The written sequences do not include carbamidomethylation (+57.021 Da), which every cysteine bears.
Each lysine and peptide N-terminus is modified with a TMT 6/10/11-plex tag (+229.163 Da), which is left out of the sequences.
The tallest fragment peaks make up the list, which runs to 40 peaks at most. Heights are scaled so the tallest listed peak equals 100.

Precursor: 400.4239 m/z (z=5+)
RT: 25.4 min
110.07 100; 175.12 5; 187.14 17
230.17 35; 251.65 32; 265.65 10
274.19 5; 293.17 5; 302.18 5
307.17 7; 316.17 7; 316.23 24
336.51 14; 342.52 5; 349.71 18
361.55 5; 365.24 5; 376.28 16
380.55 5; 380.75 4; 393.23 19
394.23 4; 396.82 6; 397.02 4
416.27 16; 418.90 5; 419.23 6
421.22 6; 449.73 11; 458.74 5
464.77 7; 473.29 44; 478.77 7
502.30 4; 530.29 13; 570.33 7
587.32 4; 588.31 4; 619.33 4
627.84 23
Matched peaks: 376.28 = y1; 316.23 = y3++; 380.75 = y4++; 416.27 = y5++; 473.29 = y6++; 361.55 = y7+++; 570.33 = y8++; 380.55 = y8+++; 627.84 = y9++; 418.90 = y9+++; 393.23 = b1; 530.29 = b2; 265.65 = b2++; 316.17 = b3++; 458.74 = b6++; 464.77 = y6-NH3++; 619.33 = y9-NH3++; 307.17 = b3-H2O++; 421.22 = b5-H2O++; 449.73 = b6-H2O++; 365.24 = a1; 502.30 = a2; 396.82 = precursor-H2O^5; 397.02 = precursor-NH3^5; 110.07 = Imm-H; 230.17 = intact tag; 419.23 = y9+++ iso1
Candidate peptides:
- YHTIN[Deamidated]GHNAEVRK: 98%
PTMs: deamidation on N5
Chemical formula: C82[13C]8H142N24[15N]2O25
Monoisotopic mass: 1997.0849 Da
Precursor mass error: -0.9 ppm
Matched intensity: 76%
From protein: Heterogeneous nuclear ribonucleoproteins A2/B1 (Hnrnpa2b1, O88569)
Residues: 174-186
Species: Mus musculus
Neutral mass: 1997.083 Da
Order taken from the database: V11-R12

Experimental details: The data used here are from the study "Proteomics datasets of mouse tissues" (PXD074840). Organism(s): Mus musculus. Sample conditions: strain: C57BL/6N; sex: male and female mixed in TMT set. Proteolysis: trypsin. The peptide ions were fragmented by HCD; the mass spectrometer was Orbitrap Exploris 240.